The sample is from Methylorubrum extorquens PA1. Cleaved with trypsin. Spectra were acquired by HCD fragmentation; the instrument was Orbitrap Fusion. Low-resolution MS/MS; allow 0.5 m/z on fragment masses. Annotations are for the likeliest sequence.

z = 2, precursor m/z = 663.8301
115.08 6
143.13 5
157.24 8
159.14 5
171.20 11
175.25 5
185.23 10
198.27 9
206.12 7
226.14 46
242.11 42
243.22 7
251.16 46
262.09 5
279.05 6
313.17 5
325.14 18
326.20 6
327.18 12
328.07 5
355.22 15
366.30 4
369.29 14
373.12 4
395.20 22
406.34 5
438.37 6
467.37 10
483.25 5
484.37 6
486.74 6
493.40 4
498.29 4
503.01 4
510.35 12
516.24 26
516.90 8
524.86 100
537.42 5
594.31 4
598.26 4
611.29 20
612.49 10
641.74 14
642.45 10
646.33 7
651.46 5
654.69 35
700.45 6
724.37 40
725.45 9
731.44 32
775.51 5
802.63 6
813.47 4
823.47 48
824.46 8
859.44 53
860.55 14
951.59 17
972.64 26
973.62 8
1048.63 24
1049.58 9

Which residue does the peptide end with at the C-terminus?
R = arginine.

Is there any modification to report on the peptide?
No, none.

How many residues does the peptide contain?
It has 11 residues.

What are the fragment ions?
175.25 = y1; 395.20 = y3; 510.35 = y4; 611.29 = y5; 724.37 = y6; 823.47 = y7; 951.59 = y8; 1048.63 = y9; 524.86 = y9++; 279.05 = b2; 594.31 = y5-NH3; 467.37 = y8-H2O++; 262.09 = b2-NH3; 251.16 = a2; 654.69 = prec-H2O++; 612.49 = y5 iso1; 725.45 = y6 iso1; 824.46 = y7 iso1; 1049.58 = y9 iso1

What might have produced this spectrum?
MFPQVLTDGYR (prob. 99%)

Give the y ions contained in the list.
y1, y3, y4, y5, y6, y7, y8 and y9.

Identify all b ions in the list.
b2.

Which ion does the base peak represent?
The ion y9++ gives the peak at m/z 524.86; it corresponds to the last 9 residues (PQVLTDGYR), charge 2+.